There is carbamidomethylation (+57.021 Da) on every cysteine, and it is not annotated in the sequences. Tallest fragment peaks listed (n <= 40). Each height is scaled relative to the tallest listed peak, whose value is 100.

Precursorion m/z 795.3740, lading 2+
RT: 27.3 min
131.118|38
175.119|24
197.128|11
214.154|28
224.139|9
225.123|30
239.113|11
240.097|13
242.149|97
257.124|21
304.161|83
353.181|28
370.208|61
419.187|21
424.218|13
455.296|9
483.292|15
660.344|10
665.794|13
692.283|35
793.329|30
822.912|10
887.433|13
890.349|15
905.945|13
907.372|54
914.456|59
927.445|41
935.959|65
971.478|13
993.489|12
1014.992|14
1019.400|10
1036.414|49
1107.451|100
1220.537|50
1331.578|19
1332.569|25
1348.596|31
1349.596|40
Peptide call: IQQLAENTGTDDER (very strong, 99%)
Molecular formula: C63H104N20O28 | Intensity explained: 70% | Measured neutral mass: 1588.733 Da | Order taken from the database: I1-Q2, G9-D11
Explained peaks:
175.119: y1
304.161: y2
419.187: y3
692.283: y6
793.329: y7
907.372: y8
1036.414: y9
1107.451: y10
1220.537: y11
1348.596: y12
242.149: b2
370.208: b3
483.292: b4
890.349: y8-NH3
1331.578: y12-NH3
665.794: y12-H2O²⁺
224.139: b2-H2O
225.123: b2-NH3
353.181: b3-NH3
214.154: a2
455.296: a4
257.124: internal QQ
1349.596: y12 13C

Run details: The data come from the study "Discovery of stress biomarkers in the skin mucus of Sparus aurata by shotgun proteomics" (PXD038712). Biological source: Sparus aurata. Experimental condition: material: skin mucus; treatment: hypoxia. The protease here was trypsin. The spectra were recorded on Q Exactive.